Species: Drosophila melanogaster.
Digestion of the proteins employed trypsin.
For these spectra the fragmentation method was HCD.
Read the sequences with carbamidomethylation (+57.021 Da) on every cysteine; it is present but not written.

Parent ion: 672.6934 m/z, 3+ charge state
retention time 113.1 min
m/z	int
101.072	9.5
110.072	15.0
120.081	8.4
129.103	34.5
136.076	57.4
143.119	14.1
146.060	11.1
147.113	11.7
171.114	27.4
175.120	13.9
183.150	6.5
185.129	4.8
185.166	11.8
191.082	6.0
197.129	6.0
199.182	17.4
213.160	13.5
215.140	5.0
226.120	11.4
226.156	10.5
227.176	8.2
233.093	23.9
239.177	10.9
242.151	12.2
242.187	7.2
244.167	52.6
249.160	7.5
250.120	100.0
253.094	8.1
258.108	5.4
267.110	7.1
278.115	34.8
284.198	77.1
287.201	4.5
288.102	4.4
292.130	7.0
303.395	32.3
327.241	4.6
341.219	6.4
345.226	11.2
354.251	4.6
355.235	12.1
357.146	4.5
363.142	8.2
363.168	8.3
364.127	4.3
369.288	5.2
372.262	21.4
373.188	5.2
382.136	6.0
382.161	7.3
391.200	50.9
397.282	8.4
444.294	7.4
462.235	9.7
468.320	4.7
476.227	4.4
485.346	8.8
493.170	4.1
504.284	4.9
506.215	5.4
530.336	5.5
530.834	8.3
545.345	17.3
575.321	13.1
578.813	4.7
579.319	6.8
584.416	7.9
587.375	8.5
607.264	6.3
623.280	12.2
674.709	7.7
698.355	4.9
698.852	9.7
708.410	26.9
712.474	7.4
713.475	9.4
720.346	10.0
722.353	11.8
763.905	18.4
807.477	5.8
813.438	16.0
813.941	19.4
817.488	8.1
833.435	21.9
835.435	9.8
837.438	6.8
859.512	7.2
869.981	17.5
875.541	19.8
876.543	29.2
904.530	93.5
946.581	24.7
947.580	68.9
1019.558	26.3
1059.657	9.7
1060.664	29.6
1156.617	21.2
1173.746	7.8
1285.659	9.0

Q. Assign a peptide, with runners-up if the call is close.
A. NYLVLQEHDPVYTVGLR (0.99)

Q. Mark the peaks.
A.
- 175.120: y1
- 345.226: y3
- 444.294: y4
- 545.345: y5
- 708.410: y6
- 807.477: y7
- 904.530: y8
- 1019.558: y9
- 1156.617: y10
- 578.813: y10++
- 1285.659: y11
- 763.905: y13++
- 813.438: y14++
- 869.981: y15++
- 278.115: b2
- 391.200: b3
- 698.355: y12-H2O++
- 698.852: y12-NH3++
- 373.188: b3-H2O
- 250.120: a2
- 341.219: int. VLQ
- 364.127: int. EHD-H2O
- 382.136: int. EHD
- 101.072: Imm-Q
- 110.072: Imm-H
- 136.076: Imm-Y
- 813.941: y14++ M+1

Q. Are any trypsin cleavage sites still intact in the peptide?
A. The peptide contains none.